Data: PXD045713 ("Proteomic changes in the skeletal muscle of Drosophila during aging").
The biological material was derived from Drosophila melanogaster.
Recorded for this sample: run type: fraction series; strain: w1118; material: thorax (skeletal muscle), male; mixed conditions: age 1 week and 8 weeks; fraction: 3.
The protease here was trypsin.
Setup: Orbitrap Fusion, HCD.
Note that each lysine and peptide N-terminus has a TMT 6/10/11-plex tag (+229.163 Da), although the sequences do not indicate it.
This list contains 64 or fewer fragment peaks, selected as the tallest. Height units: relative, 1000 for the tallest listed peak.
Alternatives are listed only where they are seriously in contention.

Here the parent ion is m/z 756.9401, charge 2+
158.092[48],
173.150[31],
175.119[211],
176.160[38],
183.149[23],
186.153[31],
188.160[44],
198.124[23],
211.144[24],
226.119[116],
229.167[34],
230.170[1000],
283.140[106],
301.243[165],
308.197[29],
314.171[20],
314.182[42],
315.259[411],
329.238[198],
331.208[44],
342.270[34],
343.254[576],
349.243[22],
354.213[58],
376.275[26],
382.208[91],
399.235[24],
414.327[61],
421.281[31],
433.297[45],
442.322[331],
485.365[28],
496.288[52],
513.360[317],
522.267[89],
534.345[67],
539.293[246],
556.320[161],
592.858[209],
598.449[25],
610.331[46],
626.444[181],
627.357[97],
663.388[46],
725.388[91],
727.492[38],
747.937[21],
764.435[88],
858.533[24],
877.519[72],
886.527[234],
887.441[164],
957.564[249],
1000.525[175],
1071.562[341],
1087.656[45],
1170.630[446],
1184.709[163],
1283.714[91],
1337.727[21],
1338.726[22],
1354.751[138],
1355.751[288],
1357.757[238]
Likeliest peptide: IVALEMAPQGVR
Match confidence: 99%
Mods: only the fixed ones | Molecular formula: C64[13C]4H118N17[15N]O18S | Calculated mass: 1511.8697 Da | Precursor mass error: -2.7 ppm | Cleavages seen: 8 of 11 | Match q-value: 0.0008 | Neutral mass: 1511.866 Da | Order taken from the database: E5-M6, P8-Q9, G10-V11
Ion assignments:
cleaved tag	230.170
b1	343.254
y11	1170.630
a1	315.259
y10	1071.562
b2	442.322
b3	513.360
b7	957.564
y5-NH3	539.293
b6	886.527
y1	175.119
b4	626.444
y9	1000.525
y8	887.441
y5	556.320
PQ internal	226.119
PQG internal	283.140
y6	627.357
PQGV internal	382.208
a2	414.327
y1-NH3	158.092
y6-NH3	610.331
y3	331.208
y6++	314.182
a3	485.365
a4	598.449
a6	858.533
PQ-CO internal	198.124
parent-H2O++	747.937
ALE internal	314.171